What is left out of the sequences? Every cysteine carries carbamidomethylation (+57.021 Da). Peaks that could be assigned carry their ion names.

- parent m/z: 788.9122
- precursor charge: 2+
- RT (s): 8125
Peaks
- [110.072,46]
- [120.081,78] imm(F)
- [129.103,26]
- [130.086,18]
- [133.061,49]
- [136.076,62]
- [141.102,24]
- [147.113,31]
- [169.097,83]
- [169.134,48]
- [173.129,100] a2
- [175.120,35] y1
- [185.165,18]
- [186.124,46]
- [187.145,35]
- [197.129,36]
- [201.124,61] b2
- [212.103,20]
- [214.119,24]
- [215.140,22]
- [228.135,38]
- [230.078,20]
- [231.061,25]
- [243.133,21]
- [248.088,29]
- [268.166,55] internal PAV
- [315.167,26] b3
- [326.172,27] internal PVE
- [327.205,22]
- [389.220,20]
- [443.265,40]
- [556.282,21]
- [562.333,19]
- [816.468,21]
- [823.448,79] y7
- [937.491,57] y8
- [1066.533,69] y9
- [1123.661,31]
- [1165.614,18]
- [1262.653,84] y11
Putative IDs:
1. SINPVENPAVFSFR (prob. 99%)
Elemental formula: C72H109N19O21
Monoisotopic mass: 1575.8045 Da
Precursor error: +3.4 ppm
Matched intensity: 42%
Backbone bonds with an ion: 6 of 13
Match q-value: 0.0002
From protein: uS12 prolyl 3-hydroxylase (C17G10.1, Q09973)
Species: Caenorhabditis elegans
Order not shown by the fragments: S1-I2, P4-V5, P8-F13

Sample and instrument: Organisms in this study: Caenorhabditis elegans and Homo sapiens. The digesting enzyme was trypsin. The mass spectrometer used was Q Exactive HF, with HCD as the fragmentation method.